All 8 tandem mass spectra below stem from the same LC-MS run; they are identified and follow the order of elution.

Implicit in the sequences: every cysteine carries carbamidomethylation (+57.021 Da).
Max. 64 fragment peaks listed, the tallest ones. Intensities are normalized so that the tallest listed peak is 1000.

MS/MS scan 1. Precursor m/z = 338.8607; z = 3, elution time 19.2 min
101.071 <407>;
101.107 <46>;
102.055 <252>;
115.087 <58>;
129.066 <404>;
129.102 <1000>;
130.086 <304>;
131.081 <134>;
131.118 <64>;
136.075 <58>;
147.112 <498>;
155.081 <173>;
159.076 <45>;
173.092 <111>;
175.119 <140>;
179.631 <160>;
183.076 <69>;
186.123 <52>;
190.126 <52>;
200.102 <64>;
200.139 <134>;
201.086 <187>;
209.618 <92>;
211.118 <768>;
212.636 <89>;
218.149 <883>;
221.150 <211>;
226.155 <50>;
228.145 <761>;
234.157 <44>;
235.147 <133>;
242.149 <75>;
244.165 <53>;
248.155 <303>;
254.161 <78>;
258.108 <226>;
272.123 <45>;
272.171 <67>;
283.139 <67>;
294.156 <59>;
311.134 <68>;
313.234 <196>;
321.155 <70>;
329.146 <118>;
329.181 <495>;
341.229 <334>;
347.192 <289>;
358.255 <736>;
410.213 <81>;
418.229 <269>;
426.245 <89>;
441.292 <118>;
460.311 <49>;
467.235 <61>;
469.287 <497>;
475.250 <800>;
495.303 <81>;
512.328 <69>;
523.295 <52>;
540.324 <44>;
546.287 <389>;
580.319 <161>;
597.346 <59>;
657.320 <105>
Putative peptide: ARIQAGAEAK, probability 0.99
Calculated monoisotopic mass: 1013.5618 Da
Explained intensity: 77%
Organism: Homo sapiens
Order not shown by the fragments: A1-R2
Explained peaks:
imm(Q)	101.071
imm(K)	101.107
imm(E)	102.055
int. AG	129.066
y1-H2O	129.102
y1-NH3	130.086
y1	147.112
int. AE-CO	173.092
int. AE-H2O	183.076
int. QA	200.102
y2-H2O	200.139
int. AE	201.086
y4++	209.618
b2-NH3	211.118
y2	218.149
b2	228.145
b4++	235.147
int. IQ	242.149
int. GAE	258.108
int. AEA	272.123
a3	313.234
int. AGAE	329.146
y3-H2O	329.181
b3	341.229
y3	347.192
y4	418.229
a4	441.292
b4	469.287
y5	475.250
a5	512.328
b5-NH3	523.295
b5	540.324
y6	546.287
b6-NH3	580.319
b6	597.346
y7-NH3	657.320

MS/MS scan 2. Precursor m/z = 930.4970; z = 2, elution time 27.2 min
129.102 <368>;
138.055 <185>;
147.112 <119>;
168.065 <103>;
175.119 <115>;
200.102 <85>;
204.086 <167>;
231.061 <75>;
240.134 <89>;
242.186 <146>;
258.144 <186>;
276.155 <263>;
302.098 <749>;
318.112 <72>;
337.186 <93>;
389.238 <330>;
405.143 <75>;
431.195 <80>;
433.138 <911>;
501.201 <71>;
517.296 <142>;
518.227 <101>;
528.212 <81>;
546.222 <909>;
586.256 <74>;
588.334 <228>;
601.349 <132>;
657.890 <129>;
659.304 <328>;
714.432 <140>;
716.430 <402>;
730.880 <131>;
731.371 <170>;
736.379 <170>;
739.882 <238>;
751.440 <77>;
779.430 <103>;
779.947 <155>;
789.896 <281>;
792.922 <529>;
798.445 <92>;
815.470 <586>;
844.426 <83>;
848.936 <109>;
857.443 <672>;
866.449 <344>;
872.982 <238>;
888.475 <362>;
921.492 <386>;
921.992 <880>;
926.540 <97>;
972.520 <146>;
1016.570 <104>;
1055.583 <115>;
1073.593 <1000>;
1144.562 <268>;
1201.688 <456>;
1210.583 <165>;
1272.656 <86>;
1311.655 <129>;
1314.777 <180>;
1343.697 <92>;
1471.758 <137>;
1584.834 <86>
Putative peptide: DDAMLLKGKGDKAQIEK, probability 0.99
Calculated monoisotopic mass: 1858.9822 Da
Explained intensity: 83%
Organism: Homo sapiens
Order not shown by the fragments: G10-D11
Explained peaks:
y1-H2O	129.102
y1	147.112
int. AQ	200.102
b2	231.061
int. LK	242.186
y2-H2O	258.144
y2	276.155
b3	302.098
int. DAM	318.112
y3	389.238
a4	405.143
int. DAML	431.195
b4	433.138
y4	517.296
a5	518.227
b5-H2O	528.212
b5	546.222
y5	588.334
y11++	601.349
y12++	657.890
b6	659.304
y13++	714.432
y6	716.430
b14++	736.379
y14++	779.947
b15++	792.922
y15++	815.470
b8	844.426
b16-NH3++	848.936
b16++	857.443
y16++	872.982
y8	888.475
prec-H2O++	921.492
prec-NH3++	921.992
b9	972.520
y9	1016.570
y10-H2O	1055.583
y10	1073.593
b11	1144.562
y11	1201.688
b12	1272.656
y12	1314.777
b13	1343.697
b14	1471.758
b15	1584.834

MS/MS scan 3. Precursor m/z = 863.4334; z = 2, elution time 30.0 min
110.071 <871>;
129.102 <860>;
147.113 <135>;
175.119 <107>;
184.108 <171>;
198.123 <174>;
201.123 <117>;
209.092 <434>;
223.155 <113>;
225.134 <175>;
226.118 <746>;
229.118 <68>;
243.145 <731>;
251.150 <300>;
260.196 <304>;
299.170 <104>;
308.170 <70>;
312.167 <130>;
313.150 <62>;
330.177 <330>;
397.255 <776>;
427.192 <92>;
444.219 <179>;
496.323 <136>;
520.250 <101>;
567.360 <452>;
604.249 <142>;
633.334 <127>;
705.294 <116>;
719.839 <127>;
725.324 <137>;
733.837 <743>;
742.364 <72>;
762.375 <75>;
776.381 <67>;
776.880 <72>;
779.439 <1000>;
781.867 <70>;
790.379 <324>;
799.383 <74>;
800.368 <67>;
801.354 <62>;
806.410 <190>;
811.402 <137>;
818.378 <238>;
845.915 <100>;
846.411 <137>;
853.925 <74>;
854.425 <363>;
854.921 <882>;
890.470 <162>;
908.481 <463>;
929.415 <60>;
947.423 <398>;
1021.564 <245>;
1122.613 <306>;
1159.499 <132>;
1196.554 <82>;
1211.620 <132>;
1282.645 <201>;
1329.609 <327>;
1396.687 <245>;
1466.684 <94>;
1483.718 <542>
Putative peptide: NKSNCTIEPDAVHIK, probability 0.99
Calculated monoisotopic mass: 1724.8516 Da
Explained intensity: 86%
Organism: Homo sapiens
Order not shown by the fragments: P9-D10
Explained peaks:
imm(H)	110.071
y1-H2O	129.102
y1	147.113
int. HI-CO	223.155
b2-H2O	225.134
b2-NH3	226.118
b2	243.145
int. HI	251.150
y2	260.196
int. AVH	308.170
b3-H2O	312.167
b3-NH3	313.150
b3	330.177
y3	397.255
b4-NH3	427.192
b4	444.219
y4	496.323
int. PDAVH	520.250
y5	567.360
b5	604.249
int. PDAVHI	633.334
b6	705.294
b13-NH3++	725.324
b13++	733.837
y13++	742.364
y7	779.439
b14-NH3++	781.867
b14++	790.379
b7-H2O	800.368
b7-NH3	801.354
y14++	806.410
b7	818.378
prec-H2O++	854.425
prec-NH3++	854.921
y8-H2O	890.470
y8	908.481
b8-H2O	929.415
b8	947.423
y9	1021.564
y10	1122.613
b10	1159.499
y11	1282.645
b12	1329.609
y12	1396.687
y13	1483.718

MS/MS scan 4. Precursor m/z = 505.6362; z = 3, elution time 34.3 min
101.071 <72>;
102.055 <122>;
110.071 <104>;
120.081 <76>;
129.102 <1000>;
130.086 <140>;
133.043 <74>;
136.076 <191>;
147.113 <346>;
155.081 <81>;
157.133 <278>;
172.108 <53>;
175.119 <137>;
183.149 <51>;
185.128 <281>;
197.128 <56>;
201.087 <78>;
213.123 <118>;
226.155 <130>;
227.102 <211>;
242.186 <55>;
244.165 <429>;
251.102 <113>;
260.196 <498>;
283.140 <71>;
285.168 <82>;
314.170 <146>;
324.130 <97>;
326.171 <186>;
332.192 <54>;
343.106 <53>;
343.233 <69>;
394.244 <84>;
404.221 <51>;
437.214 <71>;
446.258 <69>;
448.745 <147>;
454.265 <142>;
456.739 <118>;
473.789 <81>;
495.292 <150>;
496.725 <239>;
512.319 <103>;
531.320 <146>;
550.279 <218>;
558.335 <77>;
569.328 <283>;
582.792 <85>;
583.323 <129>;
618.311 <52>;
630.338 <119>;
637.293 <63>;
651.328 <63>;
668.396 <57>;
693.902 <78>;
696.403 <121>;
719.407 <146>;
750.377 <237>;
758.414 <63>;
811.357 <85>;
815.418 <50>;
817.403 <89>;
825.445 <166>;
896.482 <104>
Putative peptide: KPEVPPAKVPEVPK, probability 0.95
Calculated monoisotopic mass: 1513.8868 Da
Explained intensity: 39%
Organism: Homo sapiens
Order not shown by the fragments: E3-V4, P5-A7, P10-E11
Explained peaks:
imm(E)	102.055
y1-H2O	129.102
y1-NH3	130.086
y1	147.113
b2	226.155
y2	244.165
y5++	285.168
int. PEV	326.171
y3	343.233
int. PPAK	394.244
b4	454.265
b9++	473.789
y10++	531.320
y5	569.328
y6	668.396
y13++	693.902
b7	719.407

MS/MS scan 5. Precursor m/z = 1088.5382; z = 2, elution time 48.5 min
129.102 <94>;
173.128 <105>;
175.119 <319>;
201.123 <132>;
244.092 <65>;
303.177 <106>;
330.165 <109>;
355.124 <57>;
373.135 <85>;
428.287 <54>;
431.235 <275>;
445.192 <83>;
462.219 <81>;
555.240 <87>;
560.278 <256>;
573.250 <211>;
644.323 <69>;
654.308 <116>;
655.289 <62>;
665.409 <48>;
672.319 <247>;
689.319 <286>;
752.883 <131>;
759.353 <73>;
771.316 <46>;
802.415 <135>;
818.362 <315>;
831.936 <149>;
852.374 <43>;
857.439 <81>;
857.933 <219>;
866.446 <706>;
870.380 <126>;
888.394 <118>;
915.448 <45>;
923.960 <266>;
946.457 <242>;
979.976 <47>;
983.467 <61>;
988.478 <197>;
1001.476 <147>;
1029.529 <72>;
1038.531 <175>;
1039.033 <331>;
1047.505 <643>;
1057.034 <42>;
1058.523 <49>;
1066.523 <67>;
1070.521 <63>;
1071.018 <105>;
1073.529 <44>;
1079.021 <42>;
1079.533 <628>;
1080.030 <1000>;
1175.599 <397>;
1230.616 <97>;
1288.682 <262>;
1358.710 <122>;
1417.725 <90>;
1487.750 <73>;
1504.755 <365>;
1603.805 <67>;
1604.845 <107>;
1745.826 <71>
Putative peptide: SLEDQVSELKTKEEEQQR, probability 0.99
Calculated monoisotopic mass: 2175.0655 Da
Explained intensity: 85%
Organism: Homo sapiens
Order not shown by the fragments: S1-L2
Explained peaks:
a2	173.128
y1	175.119
b2	201.123
int. DQ	244.092
y2	303.177
b3	330.165
int. EDQ-H2O	355.124
int. EDQ	373.135
y3	431.235
b4	445.192
b5-H2O	555.240
y4	560.278
b5	573.250
a6	644.323
b6-H2O	654.308
b6-NH3	655.289
b6	672.319
y5	689.319
y12++	752.883
b7	759.353
y13++	802.415
y6	818.362
y14-H2O++	857.439
y14-NH3++	857.933
y14++	866.446
b8-H2O	870.380
b8	888.394
y15-NH3++	915.448
y15++	923.960
y7	946.457
y16-NH3++	979.976
b9-H2O	983.467
y16++	988.478
b9	1001.476
y8	1047.505
prec-H2O++	1079.533
prec-NH3++	1080.030
y9	1175.599
b11	1230.616
y10	1288.682
b12	1358.710
y11	1417.725
b13	1487.750
y12	1504.755
b15	1745.826

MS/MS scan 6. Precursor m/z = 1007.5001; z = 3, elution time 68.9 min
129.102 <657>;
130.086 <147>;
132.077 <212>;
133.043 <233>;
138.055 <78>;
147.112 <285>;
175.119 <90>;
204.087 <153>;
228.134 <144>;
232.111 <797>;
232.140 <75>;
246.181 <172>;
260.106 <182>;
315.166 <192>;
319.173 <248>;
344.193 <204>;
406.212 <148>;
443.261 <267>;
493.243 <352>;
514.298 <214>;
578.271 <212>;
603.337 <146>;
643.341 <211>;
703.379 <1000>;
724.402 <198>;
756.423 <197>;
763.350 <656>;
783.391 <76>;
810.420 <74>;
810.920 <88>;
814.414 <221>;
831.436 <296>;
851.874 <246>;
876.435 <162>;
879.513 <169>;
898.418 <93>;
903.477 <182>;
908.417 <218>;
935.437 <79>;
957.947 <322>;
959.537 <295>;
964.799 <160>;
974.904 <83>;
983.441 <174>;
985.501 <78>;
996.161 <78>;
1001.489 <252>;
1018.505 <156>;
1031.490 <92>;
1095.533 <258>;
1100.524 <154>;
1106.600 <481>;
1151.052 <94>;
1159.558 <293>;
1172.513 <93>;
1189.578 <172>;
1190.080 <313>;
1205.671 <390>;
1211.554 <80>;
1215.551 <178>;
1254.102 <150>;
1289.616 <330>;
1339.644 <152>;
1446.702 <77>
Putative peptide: KSQVAELNDDDKDDEIVFKQPISCVK, probability 0.99
Calculated monoisotopic mass: 3019.4808 Da
Explained intensity: 78%
Organism: Homo sapiens
Order not shown by the fragments: S2-Q3, N8-D9, K12-D14, P21-I22
Explained peaks:
y1-H2O	129.102
y1-NH3	130.086
imm(C(cam))	133.043
y1	147.112
int. QV	228.134
int. CV-CO	232.111
y2	246.181
int. CV	260.106
int. SQV	315.166
b3	344.193
y3	406.212
b4	443.261
y4	493.243
b5	514.298
y10++	603.337
b6	643.341
y6	703.379
y12++	724.402
b7	756.423
y7-NH3	814.414
y7	831.436
b15++	851.874
y15++	903.477
b16++	908.417
b17++	957.947
y8	959.537
y25+++	964.799
b9	985.501
prec-H2O+++	1001.489
y17++	1018.505
b18++	1031.490
b19++	1095.533
b10	1100.524
y9	1106.600
b20-NH3++	1151.052
b20++	1159.558
y20++	1189.578
y20++ iso1	1190.080
y10	1205.671
b11	1215.551
y21++	1254.102
y22++	1289.616
y25++	1446.702

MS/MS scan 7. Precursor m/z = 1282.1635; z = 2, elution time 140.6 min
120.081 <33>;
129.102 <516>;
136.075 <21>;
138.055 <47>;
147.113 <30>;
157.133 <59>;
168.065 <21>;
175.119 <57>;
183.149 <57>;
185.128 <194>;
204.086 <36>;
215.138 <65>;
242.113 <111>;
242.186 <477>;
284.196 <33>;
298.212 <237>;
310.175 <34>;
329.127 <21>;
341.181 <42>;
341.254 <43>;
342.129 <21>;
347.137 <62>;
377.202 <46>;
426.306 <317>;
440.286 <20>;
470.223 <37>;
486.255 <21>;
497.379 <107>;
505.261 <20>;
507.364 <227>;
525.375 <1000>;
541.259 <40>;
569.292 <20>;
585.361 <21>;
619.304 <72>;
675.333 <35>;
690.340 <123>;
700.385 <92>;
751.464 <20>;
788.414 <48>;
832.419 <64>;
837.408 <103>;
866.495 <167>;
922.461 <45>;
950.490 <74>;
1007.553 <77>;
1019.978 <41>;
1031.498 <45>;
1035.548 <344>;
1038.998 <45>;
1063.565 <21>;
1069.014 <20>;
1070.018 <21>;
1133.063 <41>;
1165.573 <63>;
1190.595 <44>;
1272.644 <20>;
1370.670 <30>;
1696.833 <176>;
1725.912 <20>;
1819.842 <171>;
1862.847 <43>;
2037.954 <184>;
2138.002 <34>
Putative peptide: AILKVPEDPTQCFLLFANQTEK at M+1, probability 0.90
Calculated monoisotopic mass: 2561.3200 Da
Explained intensity: 68%
Organism: Homo sapiens
Order not shown by the fragments: A1-I2, P6-E7, P9-Q11, C12-L14, T20-E21
Explained peaks:
imm(F)	120.081
y1-H2O	129.102
y1	147.113
a2	157.133
b2	185.128
int. LK	242.186
b3	298.212
int. LKV	341.254
int. PED	342.129
y3	377.202
b4	426.306
a5	497.379
y4	505.261
b5-H2O	507.364
b5	525.375
y5	619.304
y6	690.340
b7	751.464
y7	837.408
b8	866.495
y8	950.490
y18++	1069.014
y19++	1133.063
y11	1370.670
y14	1696.833
b15	1725.912
y17	2037.954

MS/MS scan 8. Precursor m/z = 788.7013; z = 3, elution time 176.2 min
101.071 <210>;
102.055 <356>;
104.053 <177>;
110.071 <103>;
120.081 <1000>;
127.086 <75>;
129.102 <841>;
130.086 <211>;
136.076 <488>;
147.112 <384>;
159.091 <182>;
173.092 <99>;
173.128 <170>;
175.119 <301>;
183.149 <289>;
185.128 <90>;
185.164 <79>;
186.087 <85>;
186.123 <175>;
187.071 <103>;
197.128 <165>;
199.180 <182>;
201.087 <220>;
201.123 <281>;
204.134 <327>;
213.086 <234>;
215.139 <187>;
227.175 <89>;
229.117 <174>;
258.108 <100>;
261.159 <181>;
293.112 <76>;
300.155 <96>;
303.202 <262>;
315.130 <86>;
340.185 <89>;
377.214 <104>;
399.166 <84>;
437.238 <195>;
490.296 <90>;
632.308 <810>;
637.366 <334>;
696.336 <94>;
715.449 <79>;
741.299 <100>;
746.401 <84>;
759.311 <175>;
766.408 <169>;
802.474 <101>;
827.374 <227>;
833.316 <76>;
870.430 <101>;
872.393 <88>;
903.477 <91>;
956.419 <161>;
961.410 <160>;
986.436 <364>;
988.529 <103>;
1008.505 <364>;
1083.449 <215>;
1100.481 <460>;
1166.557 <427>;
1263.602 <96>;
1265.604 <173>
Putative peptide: IPDWCSLNNPPLEMMFDVGK at M+1, probability 0.90
Calculated monoisotopic mass: 2362.0796 Da
Explained intensity: 62%
Organism: Homo sapiens
Order not shown by the fragments: I1-S6, P11-L12, M15-D17
Explained peaks:
imm(E)	102.055
imm(M)	104.053
imm(F)	120.081
y1-H2O	129.102
y1-NH3	130.086
y1	147.112
imm(W)	159.091
int. SL-CO	173.128
a2	183.149
y2-H2O	186.123
int. SL	201.123
y2	204.134
int. PD	213.086
y3	303.202
int. PLE	340.185
int. PDW	399.166
int. PPLE	437.238
y11++	632.308
y6	696.336
b6-H2O	741.299
b6	759.311
y7	827.374
b7	872.393
y8	956.419
b8	986.436
b9-NH3	1083.449
b9	1100.481
y10	1166.557
y11	1263.602

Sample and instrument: The sample was prepared from Homo sapiens. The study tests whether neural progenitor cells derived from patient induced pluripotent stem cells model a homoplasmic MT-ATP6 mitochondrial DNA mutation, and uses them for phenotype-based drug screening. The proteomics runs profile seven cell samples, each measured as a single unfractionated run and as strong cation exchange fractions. Proteins were proteolysed with trypsin. Fragmentation was carried out by HCD.